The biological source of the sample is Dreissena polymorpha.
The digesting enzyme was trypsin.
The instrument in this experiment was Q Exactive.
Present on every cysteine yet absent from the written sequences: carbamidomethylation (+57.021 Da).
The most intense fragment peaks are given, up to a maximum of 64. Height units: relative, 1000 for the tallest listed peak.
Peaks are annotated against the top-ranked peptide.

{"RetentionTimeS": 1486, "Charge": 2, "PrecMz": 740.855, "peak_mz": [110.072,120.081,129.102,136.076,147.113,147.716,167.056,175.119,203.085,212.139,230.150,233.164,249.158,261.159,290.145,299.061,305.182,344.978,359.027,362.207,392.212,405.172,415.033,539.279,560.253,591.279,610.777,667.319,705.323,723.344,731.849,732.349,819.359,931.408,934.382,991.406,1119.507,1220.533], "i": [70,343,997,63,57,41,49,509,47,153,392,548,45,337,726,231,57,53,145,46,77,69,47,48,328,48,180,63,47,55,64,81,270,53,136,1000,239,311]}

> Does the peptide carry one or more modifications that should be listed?
No, none to report.

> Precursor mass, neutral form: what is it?
In daltons, 1479.695, from (m/z − 1.00728) × 2.

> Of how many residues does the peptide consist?
It has 13 residues.

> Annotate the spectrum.
175.12 = y(1) +R; 290.15 = y(2) +D; 405.17 = y(3) +D; 819.36 = y(7); 934.38 = y(8) +D; 991.41 = y(9) +G; 1119.51 = y(10) +K; 560.25 = y(10)^2; 610.78 = y(11)^2 +T; 667.32 = y(12)^2 +L; 261.16 = b(2) +FL; 362.21 = b(3) +T; 233.16 = a(2); 731.85 = prec-H2O^2; 212.14 = int TK-H2O; 230.15 = int TK; 120.08 = Imm-F; 732.35 = prec-H2O^2+i

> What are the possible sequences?
FLTKGDNNSVDDR
Confidence: 99%